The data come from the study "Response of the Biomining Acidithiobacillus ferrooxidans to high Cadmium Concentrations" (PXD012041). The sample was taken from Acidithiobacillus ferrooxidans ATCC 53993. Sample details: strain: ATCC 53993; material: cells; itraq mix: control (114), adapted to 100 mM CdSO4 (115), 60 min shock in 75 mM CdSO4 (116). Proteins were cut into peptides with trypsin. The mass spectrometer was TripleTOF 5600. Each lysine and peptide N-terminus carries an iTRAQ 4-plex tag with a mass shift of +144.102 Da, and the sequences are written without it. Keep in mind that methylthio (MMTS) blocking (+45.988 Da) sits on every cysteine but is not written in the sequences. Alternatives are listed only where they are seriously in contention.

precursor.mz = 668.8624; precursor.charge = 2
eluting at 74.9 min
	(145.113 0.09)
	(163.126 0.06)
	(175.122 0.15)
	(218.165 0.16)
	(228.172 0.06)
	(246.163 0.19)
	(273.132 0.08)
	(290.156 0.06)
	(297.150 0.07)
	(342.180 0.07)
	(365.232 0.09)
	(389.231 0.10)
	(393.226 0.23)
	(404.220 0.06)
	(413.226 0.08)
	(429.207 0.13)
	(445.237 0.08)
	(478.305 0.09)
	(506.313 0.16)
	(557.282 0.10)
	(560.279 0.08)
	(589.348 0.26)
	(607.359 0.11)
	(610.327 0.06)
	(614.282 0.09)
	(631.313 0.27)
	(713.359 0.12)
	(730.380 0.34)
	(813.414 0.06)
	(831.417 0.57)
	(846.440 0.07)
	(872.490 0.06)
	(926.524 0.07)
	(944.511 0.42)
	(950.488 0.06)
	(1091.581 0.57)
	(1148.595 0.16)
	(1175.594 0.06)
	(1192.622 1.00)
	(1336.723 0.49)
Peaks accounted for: y8 = 831.417, y10 = 1091.581, p = 1336.723, y9 = 944.511, y7 = 730.380, y6 = 631.313, b4-H2O = 589.348, b2 = 393.226, a1 = 218.165, b3 = 506.313, y4-NH3 = 429.207, y7-NH3 = 713.359, b4 = 607.359, y6-NH3 = 614.282, a2 = 365.232, a3 = 478.305, y8-H2O = 813.414
Hits: {"TFLTVGQGVDR": 0.99}
Theoretical neutral mass: 1335.7268 Da
Mass error: -12.4 ppm
Share of listed intensity explained: 59%
Bond coverage: 5 of 10
Source protein: ADP-L-glycero-D-manno-heptose-6-epimerase (rfaD, A0A2W1KE46)
Organism: Acidithiobacillus ferrooxidans
Measured neutral mass: 1335.710 Da
Order not shown by the fragments: G6-R11